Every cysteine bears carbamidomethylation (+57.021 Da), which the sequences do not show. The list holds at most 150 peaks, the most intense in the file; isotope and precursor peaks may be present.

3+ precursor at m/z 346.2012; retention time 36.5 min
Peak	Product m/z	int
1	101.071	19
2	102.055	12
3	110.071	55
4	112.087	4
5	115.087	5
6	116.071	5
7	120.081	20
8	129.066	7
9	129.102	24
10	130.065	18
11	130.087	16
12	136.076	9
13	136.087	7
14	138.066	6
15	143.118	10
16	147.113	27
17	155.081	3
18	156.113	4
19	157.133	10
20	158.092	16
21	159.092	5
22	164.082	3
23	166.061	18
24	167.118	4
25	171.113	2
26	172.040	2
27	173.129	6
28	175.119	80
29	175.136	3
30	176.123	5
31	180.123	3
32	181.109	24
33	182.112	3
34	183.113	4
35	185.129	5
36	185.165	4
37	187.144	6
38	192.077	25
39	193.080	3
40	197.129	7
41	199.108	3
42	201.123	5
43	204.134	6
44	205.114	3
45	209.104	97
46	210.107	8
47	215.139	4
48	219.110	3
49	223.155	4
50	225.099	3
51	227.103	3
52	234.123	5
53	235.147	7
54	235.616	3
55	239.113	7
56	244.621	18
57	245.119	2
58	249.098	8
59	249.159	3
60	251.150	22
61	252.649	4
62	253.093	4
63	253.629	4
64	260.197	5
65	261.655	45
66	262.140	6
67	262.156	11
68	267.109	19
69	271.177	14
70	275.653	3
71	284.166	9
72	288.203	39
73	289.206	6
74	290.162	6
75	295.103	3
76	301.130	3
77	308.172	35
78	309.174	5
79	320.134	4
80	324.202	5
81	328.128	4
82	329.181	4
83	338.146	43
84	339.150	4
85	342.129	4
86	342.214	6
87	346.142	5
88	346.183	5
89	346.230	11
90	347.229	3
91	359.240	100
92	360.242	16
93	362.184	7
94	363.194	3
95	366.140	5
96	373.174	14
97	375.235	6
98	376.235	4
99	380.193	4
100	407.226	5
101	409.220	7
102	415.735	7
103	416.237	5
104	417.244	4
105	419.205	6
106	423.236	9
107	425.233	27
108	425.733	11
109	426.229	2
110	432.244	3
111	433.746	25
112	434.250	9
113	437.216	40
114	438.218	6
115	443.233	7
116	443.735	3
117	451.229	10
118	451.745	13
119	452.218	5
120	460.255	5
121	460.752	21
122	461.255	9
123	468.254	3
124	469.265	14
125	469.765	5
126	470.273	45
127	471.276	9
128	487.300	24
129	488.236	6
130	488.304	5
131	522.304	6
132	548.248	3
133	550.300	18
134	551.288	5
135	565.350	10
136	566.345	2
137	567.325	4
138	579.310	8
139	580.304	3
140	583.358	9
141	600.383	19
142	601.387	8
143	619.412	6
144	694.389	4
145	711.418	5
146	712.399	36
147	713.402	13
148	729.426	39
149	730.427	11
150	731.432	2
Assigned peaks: y1 175.119, y2 288.203, y3 359.240, y3++ 180.123, y4 487.300, y5 600.383, y6 729.426, y7++ 433.746, y8++ 469.265, b2 171.113, b3 308.172, b4 437.216, b4++ 219.110, b5 550.300, b5++ 275.653, y1-NH3 158.092, y2-NH3 271.177, y3-NH3 342.214, y4-NH3 470.273, y5-NH3 583.358, y6-NH3 712.399, y7-NH3++ 425.233, y8-NH3++ 460.752, b3-H2O 290.162, b4-H2O 419.205, a2 143.118, a4 409.220, a5 522.304, int. AL-CO 157.133, int. AH-CO 181.109, int. AL 185.129, int. AH 209.104, int. HQ(deam)-CO 239.113, int. HQ(deam) 267.109, int. AHQ(deam) 338.146, int. HQ(deam)L 380.193, int. AHQ(deam)L 451.229, Q immonium 101.071, H immonium 110.071, R-NH3 immonium 112.087, y1 13C 176.123, int. AH-CO 13C 182.112, int. AH 13C 210.107, y2 13C 289.206, b3 13C 309.174, int. AHQ(deam) 13C 339.150, y3 13C 360.242, y7-NH3++ 13C 425.733, y7++ 13C 434.250, b4 13C 438.218, y8-NH3++ 13C 461.255, y8++ 13C 469.765, y4-NH3 13C 471.276, y4 13C 488.304, y5 13C 601.387, y6-NH3 13C 713.402, y6 13C 730.427, y6 13C2 731.432
Best match: VAHQ(deam)LQALR
Reliability: 99%
Lower-ranked matches: n/a
Mods: deamidation on Q4 | Mass error: -0.7 ppm | Matched intensity: 62% | Backbone bonds with an ion: 8 of 8 | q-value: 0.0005 | Precursor neutral mass: 1035.582 Da

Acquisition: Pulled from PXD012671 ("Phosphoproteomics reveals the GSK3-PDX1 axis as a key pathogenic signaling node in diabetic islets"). Species in the dataset: Homo sapiens and Mus musculus. The study maps proteome and phosphoproteome remodeling in pancreatic islets of obese diabetic mice versus controls and in human islets chronically exposed to high glucose, to identify signaling nodes such as GSK3-PDX1 that control insulin secretion. Only one human islet run is present here. Sample conditions: material: pancreatic islets. enzyme=trypsin. The spectra come from Q Exactive, and fragmentation was by HCD.